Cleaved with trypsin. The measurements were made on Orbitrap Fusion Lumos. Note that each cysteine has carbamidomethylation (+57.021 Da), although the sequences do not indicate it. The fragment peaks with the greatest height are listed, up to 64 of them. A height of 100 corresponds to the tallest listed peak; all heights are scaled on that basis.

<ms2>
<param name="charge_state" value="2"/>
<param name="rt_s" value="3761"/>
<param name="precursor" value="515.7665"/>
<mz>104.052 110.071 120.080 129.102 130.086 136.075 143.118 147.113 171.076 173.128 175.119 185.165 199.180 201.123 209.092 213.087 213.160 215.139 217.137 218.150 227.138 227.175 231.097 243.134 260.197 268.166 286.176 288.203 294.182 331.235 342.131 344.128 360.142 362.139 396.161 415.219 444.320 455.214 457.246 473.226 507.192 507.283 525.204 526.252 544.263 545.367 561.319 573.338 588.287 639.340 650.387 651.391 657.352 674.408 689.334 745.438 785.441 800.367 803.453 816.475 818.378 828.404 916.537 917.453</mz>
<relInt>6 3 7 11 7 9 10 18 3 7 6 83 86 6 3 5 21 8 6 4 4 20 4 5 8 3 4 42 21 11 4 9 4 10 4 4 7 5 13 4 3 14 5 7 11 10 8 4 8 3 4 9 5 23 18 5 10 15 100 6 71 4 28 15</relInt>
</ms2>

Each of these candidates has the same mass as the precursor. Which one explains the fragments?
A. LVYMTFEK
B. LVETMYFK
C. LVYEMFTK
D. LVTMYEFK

Choice B, LVETMYFK.

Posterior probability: 99%
Ions assigned: y1 147.113; y2 294.182; y3 457.246; y4 588.287; y5 689.334; y6 818.378; y7 917.453; b2 213.160; y1-H2O 129.102; y1-NH3 130.086; y6-H2O 800.367; a2 185.165; int(ETM-H2O) 344.128; int(ETM) 362.139; int(TMY) 396.161; int(ETMY) 525.204; immonium M 104.052; immonium F 120.080; immonium Y 136.075
Probably co-isolated: IIEETLALK/2 at m/z 515.31, with b2 227.175; y2 260.197; y3 331.235; y4 444.320; y5 545.367; y6 674.408; y7 803.453; y8 916.537